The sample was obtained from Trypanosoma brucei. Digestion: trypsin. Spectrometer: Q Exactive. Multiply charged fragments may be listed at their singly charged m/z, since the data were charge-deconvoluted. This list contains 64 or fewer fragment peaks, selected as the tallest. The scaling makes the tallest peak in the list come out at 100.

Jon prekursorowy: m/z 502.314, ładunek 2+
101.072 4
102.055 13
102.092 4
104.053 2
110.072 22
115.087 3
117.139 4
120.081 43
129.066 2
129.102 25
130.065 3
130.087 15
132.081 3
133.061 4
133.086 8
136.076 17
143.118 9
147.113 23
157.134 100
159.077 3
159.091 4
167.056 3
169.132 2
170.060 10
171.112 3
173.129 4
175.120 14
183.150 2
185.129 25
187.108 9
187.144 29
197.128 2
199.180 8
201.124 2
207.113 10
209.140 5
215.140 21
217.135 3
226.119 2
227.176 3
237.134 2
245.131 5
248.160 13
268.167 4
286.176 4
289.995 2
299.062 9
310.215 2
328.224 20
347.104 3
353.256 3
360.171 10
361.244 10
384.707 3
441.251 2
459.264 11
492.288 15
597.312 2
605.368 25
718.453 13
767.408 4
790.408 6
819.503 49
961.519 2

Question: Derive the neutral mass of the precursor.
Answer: (m/z − 1.00728) × 2 = 1002.613 Da.

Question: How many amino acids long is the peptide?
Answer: Number of residues: 9.

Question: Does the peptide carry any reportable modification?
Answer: No.

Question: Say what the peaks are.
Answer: 104.053 M immonium; 129.102 y1-H2O; 130.087 y1-NH3; 147.113 y1; 157.134 a2; 185.129 b2; 187.144 internal IT-CO; 197.128 internal IT-H2O; 199.180 internal LL-CO; 215.140 internal IT; 217.135 internal LM-CO; 227.176 internal LL; 245.131 internal LM; 248.160 y2; 268.167 b3-H2O; 286.176 b3; 310.215 internal ITL-H2O; 328.224 internal ITL; 361.244 y3; 459.264 internal TLLM; 492.288 y4; 605.368 y5; 718.453 y6; 819.503 y7

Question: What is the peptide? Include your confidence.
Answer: AITLLMITK [confident, 99%]